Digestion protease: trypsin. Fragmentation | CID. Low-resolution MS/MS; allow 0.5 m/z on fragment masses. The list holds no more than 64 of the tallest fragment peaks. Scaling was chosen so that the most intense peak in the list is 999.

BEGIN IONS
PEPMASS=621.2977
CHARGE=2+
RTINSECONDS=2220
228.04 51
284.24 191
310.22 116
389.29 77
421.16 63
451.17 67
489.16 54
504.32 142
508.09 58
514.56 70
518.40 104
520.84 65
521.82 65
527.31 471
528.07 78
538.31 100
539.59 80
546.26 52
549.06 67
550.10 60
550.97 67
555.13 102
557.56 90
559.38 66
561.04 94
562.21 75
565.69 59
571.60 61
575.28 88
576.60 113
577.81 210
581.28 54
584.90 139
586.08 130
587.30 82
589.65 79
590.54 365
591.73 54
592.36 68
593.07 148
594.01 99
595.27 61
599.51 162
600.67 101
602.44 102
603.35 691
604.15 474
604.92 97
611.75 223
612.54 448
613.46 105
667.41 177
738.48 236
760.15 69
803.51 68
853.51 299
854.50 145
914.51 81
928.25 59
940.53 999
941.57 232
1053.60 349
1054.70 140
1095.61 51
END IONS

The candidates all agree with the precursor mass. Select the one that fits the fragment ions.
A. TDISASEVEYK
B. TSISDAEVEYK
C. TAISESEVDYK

Selected: B, TSISDAEVEYK.

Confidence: near certain
Ion assignments:
mz,ion
284.24,b3-H2O+
310.22,y2+
389.29,b4+
504.32,b5+
527.31,y9++
538.31,y4+
575.28,b6+
612.54,p-H2O++
667.41,y5+
738.48,y6+
803.51,b8+
853.51,y7+
854.50,y7+ isotope
914.51,b9-H2O+
940.53,y8+
941.57,y8+ isotope
1053.60,y9+
1054.70,y9+ isotope
1095.61,b10+